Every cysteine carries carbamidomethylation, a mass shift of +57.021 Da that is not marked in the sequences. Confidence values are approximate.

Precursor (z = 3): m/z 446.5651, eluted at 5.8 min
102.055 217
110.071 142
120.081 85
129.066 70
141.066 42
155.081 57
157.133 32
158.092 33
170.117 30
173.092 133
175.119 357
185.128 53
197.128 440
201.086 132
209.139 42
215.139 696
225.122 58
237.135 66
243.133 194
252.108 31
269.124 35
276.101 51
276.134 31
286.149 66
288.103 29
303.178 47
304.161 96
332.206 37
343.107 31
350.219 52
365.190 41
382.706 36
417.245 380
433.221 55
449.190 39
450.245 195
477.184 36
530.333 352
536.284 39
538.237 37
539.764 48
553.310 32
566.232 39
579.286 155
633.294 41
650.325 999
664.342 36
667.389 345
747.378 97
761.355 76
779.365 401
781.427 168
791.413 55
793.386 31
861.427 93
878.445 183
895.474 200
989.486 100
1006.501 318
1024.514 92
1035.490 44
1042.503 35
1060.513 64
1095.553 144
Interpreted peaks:
a2: 215.139
y3: 417.245
y1: 175.119
y4: 530.333
y5: 667.389
y8-H2O: 1006.501
a1: 102.055
y7: 895.474
b2: 243.133
y7-NH3: 878.445
y6: 781.427
y9: 1095.553
imm. H: 110.071
int. AE-CO: 173.092
int. AE: 201.086
y2: 304.161
y8: 1024.514
y2-H2O: 286.149
b2-H2O: 225.122
int. LA: 185.128
y9-NH3 2+: 539.764
y6-NH3 2+: 382.706
y1-NH3: 158.092
int. LA-CO: 157.133
int. NH: 252.108
Rank 1: ELAENNHILER
Match probability: 0.99
Modified residues: none; Precursor error: -0.0 ppm; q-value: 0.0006; Precursor neutral mass: 1336.673 Da

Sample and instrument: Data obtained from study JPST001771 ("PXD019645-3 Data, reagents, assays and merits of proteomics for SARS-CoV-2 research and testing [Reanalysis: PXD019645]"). Sample conditions: material: cells. Protein digestion was performed with trypsin. Spectra from Orbitrap Fusion Lumos.